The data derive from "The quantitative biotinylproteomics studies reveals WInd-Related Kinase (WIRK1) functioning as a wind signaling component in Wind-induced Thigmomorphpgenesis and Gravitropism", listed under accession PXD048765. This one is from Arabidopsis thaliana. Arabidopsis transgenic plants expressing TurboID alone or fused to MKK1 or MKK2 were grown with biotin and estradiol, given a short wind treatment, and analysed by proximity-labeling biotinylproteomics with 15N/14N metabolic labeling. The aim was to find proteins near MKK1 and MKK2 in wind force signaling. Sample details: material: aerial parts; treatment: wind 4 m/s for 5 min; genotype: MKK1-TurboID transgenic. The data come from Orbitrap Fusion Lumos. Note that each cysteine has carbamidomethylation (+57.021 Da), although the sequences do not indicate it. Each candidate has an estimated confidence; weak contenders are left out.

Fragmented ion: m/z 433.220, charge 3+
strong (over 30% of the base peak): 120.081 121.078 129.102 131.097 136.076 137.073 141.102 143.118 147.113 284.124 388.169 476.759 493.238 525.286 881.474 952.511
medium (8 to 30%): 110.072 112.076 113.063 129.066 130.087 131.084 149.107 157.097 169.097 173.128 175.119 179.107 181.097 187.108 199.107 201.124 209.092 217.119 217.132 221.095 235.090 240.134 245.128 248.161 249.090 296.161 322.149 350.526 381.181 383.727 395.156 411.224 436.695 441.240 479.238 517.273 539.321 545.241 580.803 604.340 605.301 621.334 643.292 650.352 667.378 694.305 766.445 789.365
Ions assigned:
129.102  y1-H2O
525.286  y9++
952.511  y8
147.113  y1
881.474  y7
136.076  immonium Y
476.759  y8++
284.124  internal PAD
130.087  y1-NH3
411.224  y3
539.321  y4
350.526  y9+++
221.095  a2
248.161  y2
667.378  y5
383.727  y6++
249.090  b2
766.445  y6
441.240  y7++
650.352  y5-NH3
Proposed peptide: M[Oxidation]TPADVQKYTK - 99%
Chemical formula: C56H92N14O19S
Calculated monoisotopic mass: 1296.6384 Da
Bond coverage: 9 of 10
Precursor neutral mass: 1296.638 Da